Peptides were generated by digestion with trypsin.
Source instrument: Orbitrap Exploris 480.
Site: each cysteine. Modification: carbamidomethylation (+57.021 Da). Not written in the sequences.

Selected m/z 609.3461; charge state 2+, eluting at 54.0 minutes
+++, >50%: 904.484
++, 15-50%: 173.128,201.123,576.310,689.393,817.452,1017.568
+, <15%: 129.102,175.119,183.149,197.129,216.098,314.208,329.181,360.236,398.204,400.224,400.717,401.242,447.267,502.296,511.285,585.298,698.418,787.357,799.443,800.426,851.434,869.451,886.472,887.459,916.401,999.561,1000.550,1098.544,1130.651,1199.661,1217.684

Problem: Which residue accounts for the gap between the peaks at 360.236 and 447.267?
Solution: Gap 87.031: serine (S), residue mass 87.032.

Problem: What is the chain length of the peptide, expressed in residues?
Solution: Its length is 11 residues.

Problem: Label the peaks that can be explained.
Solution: y1 at 175.119, y3 at 360.236, y4 at 447.267, y5 at 576.310, y6 at 689.393, y7 at 817.452, y8 at 904.484, y9 at 1017.568, y10 at 1130.651, b2 at 201.123, b3 at 314.208, b4 at 401.242, y7-H2O at 799.443, y7-NH3 at 800.426, y7-H2O 2+ at 400.224, y7-NH3 2+ at 400.717, y8-H2O at 886.472, y8-NH3 at 887.459, y9-H2O at 999.561, y9-NH3 at 1000.550, b5-H2O at 511.285, a2 at 173.128, parent at 1217.684, int(SQ) at 216.098, int(ISQ) at 329.181

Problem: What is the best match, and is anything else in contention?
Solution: SLISQLESGKR
Conf.: almost certain, 99%
Lower-ranked matches: n/a

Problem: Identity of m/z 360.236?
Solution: That's y3 at m/z 360.236, in other words the last 3 residues (GKR), charge 1+.

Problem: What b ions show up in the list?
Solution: b2, b3 and b4.